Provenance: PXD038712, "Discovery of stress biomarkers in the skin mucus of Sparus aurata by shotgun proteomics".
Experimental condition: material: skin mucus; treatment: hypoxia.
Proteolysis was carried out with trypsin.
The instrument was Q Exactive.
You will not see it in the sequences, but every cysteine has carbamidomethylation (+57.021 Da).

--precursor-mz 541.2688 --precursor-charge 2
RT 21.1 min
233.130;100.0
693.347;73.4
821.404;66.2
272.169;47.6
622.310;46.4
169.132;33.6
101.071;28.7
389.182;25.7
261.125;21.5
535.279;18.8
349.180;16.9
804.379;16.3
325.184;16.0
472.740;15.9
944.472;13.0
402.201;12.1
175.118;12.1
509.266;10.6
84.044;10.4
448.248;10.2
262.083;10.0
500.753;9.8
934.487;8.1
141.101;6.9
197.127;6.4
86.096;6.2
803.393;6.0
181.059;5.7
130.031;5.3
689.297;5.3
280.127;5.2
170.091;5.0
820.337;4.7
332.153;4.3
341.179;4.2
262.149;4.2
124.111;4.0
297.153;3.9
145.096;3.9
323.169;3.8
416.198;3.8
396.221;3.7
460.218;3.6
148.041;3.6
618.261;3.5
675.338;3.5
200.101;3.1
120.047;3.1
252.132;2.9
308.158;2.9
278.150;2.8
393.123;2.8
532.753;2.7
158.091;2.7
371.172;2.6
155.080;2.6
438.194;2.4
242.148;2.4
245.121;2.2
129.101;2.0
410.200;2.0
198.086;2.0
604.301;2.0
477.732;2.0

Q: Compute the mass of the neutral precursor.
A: Neutral mass: 1080.523 Da; formula: (m/z − 1.00728) × 2.

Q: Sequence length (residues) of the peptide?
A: 10 amino acid residues.

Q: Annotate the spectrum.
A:
- 233.13: a2
- 693.35: y7
- 821.40: y8
- 622.31: y6
- 101.07: imm Q
- 389.18: b3
- 261.13: b2
- 535.28: y5
- 349.18: y3
- 804.38: y8-NH3
- 325.18: b3-CH4SO
- 402.20: y8-H2O^2+
- 175.12: y1
- 509.27: precursor-CH4SO^2+
- 84.04: imm Q-NH3
- 448.25: y4
- 934.49: y9
- 197.13: b2-CH4SO
- 86.10: imm L/I
- 803.39: y8-H2O
- 332.15: y3-NH3
- 262.15: y2
- 396.22: b4-CH4SO
- 460.22: b4
- 675.34: y7-H2O
- 200.10: internal QA
- 120.05: a1
- 532.75: precursor-NH3^2+
- 158.09: y1-NH3
- 371.17: b3-H2O
- 242.15: internal LQ
- 245.12: y2-NH3
- 604.30: y6-H2O

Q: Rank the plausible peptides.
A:
1. M(+15.99)LQASSVSSR (99%)

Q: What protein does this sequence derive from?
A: Desmoplakin b (LOC115591463, A0A671W225), residues 4606 to 4615.

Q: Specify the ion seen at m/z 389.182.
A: The annotation at m/z 389.182 is b3, which stands for the first 3 residues (MLQ), charge 1+.

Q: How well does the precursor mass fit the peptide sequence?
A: Expected m/z 541.2690; deviation -0.3 ppm.

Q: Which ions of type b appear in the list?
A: b2, b3 and b4.